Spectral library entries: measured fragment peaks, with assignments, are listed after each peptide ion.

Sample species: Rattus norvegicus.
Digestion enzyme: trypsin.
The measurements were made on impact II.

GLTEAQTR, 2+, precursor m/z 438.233
589.334[100],
705.352[67] <y6>,
689.413[49],
401.209[39] <b4>,
475.264[37] <y4>,
221.128[36],
586.283[35] <y5-H2O>,
231.096[35],
663.341[33],
518.295[33],
604.297[31] <y5>,
393.728[27],
249.123[26],
690.399[26],
688.415[25],
302.143[25],
372.184[25],
404.211[24],
360.133[23],
189.045[23],
359.167[23],
420.230[23],
592.288[23],
276.167[22] <y2>,
259.095[22],
175.118[21] <y1>,
216.128[21],
249.098[21],
221.597[21],
284.161[21],
807.045[20],
283.139[20],
291.169[20],
213.087[19],
234.146[19],
458.221[19],
547.287[18],
477.725[17],
394.126[16],
479.215[16]
Match probability: 95%

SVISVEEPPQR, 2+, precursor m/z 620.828
941.457[100] <y8>,
755.369[53] <y6>,
334.070[22],
497.281[22] <y4>,
1055.552[21],
244.129[20],
369.215[18] <b4-H2O>,
215.136[17],
387.226[17] <b4>,
187.107[16] <b2>,
445.699[16],
854.431[16] <y7>,
272.133[16],
387.177[15],
445.275[15],
501.228[15],
944.557[14],
887.438[14],
401.226[14],
452.968[14],
480.254[13] <y4-NH3>,
399.702[13],
952.431[13],
487.771[13],
660.369[12],
684.803[12],
735.010[12],
446.633[12],
284.135[12],
316.172[12],
390.460[12],
413.040[11],
218.143[11],
600.259[11],
226.121[10],
404.213[10],
737.368[10] <y6-H2O>,
626.338[10] <y5>,
276.942[9],
595.277[9]
Match probability: 99%

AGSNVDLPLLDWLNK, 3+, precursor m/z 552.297
746.382[100],
647.310[92],
791.443[80],
500.243[73],
690.391[63],
490.281[52],
859.464[43],
788.416[36],
603.363[32],
657.322[31] <b7>,
901.508[30] <y7>,
558.314[26],
692.391[26],
639.299[26] <b7-H2O>,
718.378[25],
544.233[25] <b6>,
439.256[24] <int. DLPL>,
906.519[23],
374.237[22] <y3>,
675.350[19] <y5>,
867.451[19] <b9>,
341.143[17],
456.276[16],
359.240[16],
998.557[16] <y8>,
832.473[15],
428.288[15],
499.787[15] <y8(2+)>,
796.407[15],
788.443[15] <y6>,
385.218[15],
644.371[14],
429.214[14] <b5>,
331.157[13],
827.470[13],
493.286[12],
342.218[12],
1030.542[12],
643.363[11],
261.150[11]
Match probability: 99%

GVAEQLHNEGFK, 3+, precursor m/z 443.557
731.348[100] <y6>,
594.290[41] <y5>,
329.145[38] <int. AEQ>,
844.431[34] <y7>,
1172.565[29] <y10>,
480.248[20] <y4>,
578.281[17] <y10-NH3(2+)>,
244.165[16],
252.110[14] <int. HN>,
351.203[14] <y3>,
173.091[14],
542.261[12] <y9-H2O(2+)>,
600.389[12],
477.230[11],
294.184[11] <y2>,
438.168[11],
798.375[11],
201.107[11],
972.498[11] <y8>,
714.314[11] <y6-NH3>,
955.467[10] <y8-NH3>,
248.162[10],
845.413[10],
729.418[10],
1156.553[9],
723.350[9],
201.119[9],
607.316[9],
607.286[9],
445.229[8],
605.288[8],
339.170[7] <b4-H2O>,
585.239[7],
379.208[7] <int. QLH>,
880.399[7],
258.108[7] <int. EQ>,
774.400[7],
201.077[7],
229.122[7],
494.232[6]
Match probability: 99%